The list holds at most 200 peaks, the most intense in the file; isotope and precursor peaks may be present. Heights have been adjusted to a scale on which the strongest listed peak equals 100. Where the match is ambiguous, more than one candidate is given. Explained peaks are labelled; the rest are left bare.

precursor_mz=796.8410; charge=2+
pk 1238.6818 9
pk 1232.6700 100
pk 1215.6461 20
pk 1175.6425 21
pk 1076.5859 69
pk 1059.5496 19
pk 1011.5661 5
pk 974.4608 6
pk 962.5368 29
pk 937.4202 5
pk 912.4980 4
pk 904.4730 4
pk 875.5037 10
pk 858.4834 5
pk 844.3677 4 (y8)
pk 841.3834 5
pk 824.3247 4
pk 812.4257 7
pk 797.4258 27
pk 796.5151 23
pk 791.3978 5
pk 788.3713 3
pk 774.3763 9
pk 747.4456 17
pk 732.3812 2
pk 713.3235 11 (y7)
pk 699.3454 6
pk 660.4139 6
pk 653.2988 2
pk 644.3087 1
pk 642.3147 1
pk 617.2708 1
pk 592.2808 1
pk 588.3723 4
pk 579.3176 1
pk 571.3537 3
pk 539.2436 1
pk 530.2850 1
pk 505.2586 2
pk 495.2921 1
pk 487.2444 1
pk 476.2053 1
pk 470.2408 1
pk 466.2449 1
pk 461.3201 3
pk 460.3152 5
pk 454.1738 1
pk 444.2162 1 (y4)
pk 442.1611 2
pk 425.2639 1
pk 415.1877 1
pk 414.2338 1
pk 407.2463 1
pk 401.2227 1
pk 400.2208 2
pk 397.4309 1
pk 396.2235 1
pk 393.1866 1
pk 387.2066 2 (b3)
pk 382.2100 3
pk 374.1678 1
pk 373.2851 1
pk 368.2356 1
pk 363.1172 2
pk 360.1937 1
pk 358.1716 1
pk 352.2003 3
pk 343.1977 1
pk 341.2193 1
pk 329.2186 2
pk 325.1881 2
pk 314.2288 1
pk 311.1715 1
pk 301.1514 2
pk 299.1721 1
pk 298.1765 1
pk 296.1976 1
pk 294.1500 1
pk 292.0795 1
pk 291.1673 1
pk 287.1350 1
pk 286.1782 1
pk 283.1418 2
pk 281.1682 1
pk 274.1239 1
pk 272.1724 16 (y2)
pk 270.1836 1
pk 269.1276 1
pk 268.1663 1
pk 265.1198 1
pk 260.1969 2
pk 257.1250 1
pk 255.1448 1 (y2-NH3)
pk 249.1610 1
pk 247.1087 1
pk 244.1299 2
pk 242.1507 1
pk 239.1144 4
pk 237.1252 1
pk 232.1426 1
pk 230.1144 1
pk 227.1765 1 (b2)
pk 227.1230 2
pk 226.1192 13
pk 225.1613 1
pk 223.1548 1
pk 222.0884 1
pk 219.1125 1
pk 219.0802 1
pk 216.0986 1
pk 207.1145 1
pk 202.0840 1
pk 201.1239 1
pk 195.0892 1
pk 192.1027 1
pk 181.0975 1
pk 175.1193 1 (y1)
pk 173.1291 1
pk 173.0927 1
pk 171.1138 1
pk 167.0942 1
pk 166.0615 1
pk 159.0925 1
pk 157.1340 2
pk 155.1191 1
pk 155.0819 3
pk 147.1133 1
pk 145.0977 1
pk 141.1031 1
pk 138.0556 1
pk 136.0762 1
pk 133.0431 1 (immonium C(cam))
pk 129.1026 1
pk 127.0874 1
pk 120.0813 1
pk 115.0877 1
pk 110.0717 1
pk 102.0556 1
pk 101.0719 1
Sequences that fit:
1. ILC[Carbamidomethyl]MAC[Carbamidomethyl]MPGDGDPR (prob. 0.90)
Chemical formula: C63H105N19O21S4; Calculated monoisotopic mass: 1591.6615 Da; Mass error: +3.7 ppm; Matched intensity: 6%; Backbone bonds with an ion: 7 of 13; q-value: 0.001; Protein match: SAG-related sequence SRS17B (BN1205_010660, B9PVA3); Residues: 299-312; Protein's organism: Toxoplasma gondii

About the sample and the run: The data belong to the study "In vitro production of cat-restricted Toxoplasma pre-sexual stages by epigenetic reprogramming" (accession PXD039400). Species listed for the study: Homo sapiens and Toxoplasma gondii RH. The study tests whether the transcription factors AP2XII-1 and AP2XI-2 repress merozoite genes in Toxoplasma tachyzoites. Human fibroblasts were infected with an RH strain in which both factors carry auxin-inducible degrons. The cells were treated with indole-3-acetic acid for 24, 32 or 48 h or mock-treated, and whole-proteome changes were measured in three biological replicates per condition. The sample: strain: RH AP2XII-1 mAID / AP2XI-2 mAID; material: infected human foreskin fibroblast cells; genotype: AP2XII-1 and AP2XI-2 conditional double knockdown (auxin-inducible degron); treatment: indole-3-acetic acid (AP2 depletion); time: 48 h; medium: DMEM with 10% fetal bovine serum. Protease used: trypsin. Instrument: Q Exactive HF.